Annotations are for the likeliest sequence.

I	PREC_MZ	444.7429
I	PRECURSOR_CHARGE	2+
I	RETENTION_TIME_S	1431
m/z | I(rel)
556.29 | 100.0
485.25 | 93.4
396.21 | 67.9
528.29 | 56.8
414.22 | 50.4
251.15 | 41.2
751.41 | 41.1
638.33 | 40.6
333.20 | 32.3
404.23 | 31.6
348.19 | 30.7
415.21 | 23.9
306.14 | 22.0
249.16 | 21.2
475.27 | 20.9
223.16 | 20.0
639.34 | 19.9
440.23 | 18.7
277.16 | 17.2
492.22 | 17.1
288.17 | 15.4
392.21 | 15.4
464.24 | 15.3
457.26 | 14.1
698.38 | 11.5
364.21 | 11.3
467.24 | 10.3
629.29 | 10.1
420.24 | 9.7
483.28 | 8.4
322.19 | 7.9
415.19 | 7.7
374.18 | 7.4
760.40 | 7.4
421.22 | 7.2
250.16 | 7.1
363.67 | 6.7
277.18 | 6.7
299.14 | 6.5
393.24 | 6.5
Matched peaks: y2 +WK 333.20, y3 +A 404.23, y4 +A 475.27, y5 +Y 638.33, y6 +L 751.41, b2 +HL 251.15, b3 +Y 414.22, b4 +A 485.25, b5 +A 556.29, y4-H2O 457.26, b3-H2O 396.21, a2 223.16, a5 528.29, YAA internal 306.14, LYA internal 348.19, YAAW internal 492.22
Peptide: HLYAAWK, 98%
Mods: none; Molecular formula: C44H61N11O9; Theoretical neutral mass: 887.4654 Da; Mass error: +6.6 ppm; Explained intensity: 71%; Backbone bonds with an ion: 5 of 6; Source protein: Hyaluronan and proteoglycan link protein 2 (HAPLN2, Q9GZV7); Location: 277-283; Organism: Homo sapiens; Neutral mass: 887.471 Da; Specificity: one end was not made by the enzyme; Residues the ladder does not order: W6-K7

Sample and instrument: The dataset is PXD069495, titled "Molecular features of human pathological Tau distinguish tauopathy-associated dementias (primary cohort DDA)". The sample analysed here came from Homo sapiens. Recorded for this sample: material: cerebral cortex; clinical group: Alzheimer disease; extract: sarkosyl-insoluble fraction. Protein cleavage by trypsin. Instrument: timsTOF Pro.